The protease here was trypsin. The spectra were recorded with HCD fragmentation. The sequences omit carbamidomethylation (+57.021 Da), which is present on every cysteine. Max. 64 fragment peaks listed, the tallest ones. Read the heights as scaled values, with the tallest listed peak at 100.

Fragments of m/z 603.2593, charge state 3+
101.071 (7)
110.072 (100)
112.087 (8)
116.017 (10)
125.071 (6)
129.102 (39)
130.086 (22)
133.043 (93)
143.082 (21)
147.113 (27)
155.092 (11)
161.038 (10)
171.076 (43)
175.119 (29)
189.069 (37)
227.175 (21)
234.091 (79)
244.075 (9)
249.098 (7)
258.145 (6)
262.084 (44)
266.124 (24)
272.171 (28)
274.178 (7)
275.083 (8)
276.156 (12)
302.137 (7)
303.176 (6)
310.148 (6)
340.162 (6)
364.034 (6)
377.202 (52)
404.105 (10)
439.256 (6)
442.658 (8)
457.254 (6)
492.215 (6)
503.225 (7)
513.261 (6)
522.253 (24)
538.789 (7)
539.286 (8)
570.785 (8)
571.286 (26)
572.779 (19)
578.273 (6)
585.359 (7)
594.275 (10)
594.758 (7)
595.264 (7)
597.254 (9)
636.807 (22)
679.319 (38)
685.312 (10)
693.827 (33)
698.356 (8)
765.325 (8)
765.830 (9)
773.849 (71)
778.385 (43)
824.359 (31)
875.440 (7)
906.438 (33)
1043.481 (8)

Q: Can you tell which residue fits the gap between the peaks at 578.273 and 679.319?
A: That is a gap of 101.046, so it matches threonine (T) (residue mass 101.048).

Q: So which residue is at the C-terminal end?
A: Lysine [K].

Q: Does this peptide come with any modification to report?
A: No, there is none to report.

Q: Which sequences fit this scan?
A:
#1 CTCNGATHQVTCRDK, 0.99

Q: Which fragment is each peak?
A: 110.07 imm H, 133.04 a1, 234.09 a2, 773.85 y13 2+, 262.08 b2, 778.39 y6, 129.10 y1-H2O, 679.32 y5, 906.44 y7, 693.83 y12 2+, 824.36 y14 2+, 147.11 y1, 266.12 internal HQ, 522.25 y8 2+, 636.81 y11 2+, 130.09 y1-NH3, 572.78 y9 2+, 404.11 b3-H2O, 685.31 y12-NH3 2+, 765.83 y13-NH3 2+ isotope, 244.08 b2-H2O, 597.25 p-H2O 3+, 765.33 y13-NH3 2+, 112.09 imm R-NH3, 442.66 b8-H2O 2+, 101.07 imm Q, 578.27 y4, 340.16 y5 2+, 310.15 internal ATH

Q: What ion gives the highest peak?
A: Peak m/z 110.072 -> imm H: the immonium ion of histidine.

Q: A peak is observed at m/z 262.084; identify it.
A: For m/z 262.084, the assignment is b2: the first 2 residues (CT), charge 1+.